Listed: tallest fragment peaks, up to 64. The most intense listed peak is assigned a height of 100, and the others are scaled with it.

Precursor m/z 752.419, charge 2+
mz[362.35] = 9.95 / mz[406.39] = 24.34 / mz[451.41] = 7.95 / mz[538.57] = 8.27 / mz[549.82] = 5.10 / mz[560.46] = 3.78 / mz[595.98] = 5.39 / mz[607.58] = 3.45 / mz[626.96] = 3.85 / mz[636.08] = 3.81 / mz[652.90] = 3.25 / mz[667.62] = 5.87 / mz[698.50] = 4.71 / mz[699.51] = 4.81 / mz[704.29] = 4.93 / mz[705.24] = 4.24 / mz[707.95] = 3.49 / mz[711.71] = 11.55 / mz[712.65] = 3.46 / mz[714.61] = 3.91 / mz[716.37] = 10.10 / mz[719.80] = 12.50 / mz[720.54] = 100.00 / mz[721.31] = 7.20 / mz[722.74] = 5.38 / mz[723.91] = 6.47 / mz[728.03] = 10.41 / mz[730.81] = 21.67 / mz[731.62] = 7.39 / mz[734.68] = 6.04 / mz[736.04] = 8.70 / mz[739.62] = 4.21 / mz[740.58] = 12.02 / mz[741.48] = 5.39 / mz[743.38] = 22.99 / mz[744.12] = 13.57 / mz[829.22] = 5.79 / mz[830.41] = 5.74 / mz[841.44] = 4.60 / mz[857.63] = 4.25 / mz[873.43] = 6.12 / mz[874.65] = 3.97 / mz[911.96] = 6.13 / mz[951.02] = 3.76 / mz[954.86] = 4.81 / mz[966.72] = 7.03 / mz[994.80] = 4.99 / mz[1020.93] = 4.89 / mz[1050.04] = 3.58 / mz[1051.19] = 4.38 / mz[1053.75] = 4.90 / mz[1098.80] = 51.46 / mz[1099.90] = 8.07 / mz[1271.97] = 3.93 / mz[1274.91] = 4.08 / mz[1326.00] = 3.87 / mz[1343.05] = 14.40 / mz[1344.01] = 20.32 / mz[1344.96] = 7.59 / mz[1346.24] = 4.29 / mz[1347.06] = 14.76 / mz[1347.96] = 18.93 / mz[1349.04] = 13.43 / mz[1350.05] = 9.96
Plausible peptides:
* [TMTpro]-TPGNYESK[TMTpro] (confidence 98%)
Mods: a TMTpro tag on the N-terminus and a TMTpro tag on K8
Molecular formula: C54[13C]14H108N12[15N]4O21
Calculated monoisotopic mass: 1502.8226 Da
Bond coverage: 5 of 7
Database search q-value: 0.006
Species: Homo sapiens
Fragment ions: b1 = 406.39 | y1 = 451.41 | y2 = 538.57 | b3 = 560.46 | y3 = 667.62 | precursor-H2O(2+) = 743.38 | b6 = 966.72 | b7 = 1053.75 | y7 = 1098.80 | y7 13C = 1099.90

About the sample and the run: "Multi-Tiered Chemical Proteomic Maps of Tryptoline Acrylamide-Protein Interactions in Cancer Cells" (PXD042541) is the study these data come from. In terms of species, the sample is from Homo sapiens. Recorded for this sample: strain: Ramos; material: cells. The protease here was trypsin. Precursor fragmentation: CID. The fragment scans are low resolution (about ±0.5 m/z).